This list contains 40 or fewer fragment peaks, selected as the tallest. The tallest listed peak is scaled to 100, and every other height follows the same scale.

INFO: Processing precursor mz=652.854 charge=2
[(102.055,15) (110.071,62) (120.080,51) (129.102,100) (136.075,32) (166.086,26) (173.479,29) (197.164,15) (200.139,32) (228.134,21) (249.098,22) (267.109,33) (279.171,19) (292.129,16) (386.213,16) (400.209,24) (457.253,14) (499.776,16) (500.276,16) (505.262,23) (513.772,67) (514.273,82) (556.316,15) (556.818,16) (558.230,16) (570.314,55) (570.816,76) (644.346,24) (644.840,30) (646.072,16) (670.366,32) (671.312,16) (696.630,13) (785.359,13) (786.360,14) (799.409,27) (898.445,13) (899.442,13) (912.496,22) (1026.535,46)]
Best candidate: KLYQHEINLF
ID confidence: 0.99
Molecular formula: C62H93N15O16
Intensity explained: 69%
Bonds covered: 5 of 9
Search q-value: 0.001
Observed mass: 1303.693 Da
Assignments: 514.273 -> b8²⁺+i | 570.816 -> b9²⁺+i | 513.772 -> b8²⁺ | 110.071 -> immonium H | 570.314 -> b9²⁺ | 120.080 -> immonium F | 1026.535 -> b8 | 267.109 -> internal HE | 200.139 -> internal IN-CO | 136.075 -> immonium Y | 670.366 -> b5 | 799.409 -> b6 | 166.086 -> y1 | 644.346 -> p-NH3²⁺ | 400.209 -> b6²⁺ | 505.262 -> b8-NH3²⁺ | 912.496 -> b7 | 249.098 -> internal HE-H2O | 228.134 -> internal IN | 279.171 -> y2 | 558.230 -> internal YQHE | 292.129 -> internal YQ | 102.055 -> immonium E

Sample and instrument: The specimen is from Homo sapiens. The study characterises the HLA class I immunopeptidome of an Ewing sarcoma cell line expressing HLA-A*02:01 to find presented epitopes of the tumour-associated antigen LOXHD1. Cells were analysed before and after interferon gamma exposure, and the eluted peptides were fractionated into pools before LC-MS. Was there a digestion step? No, the peptides were measured without protease treatment. Spectra were acquired by HCD fragmentation; the instrument was Orbitrap Fusion.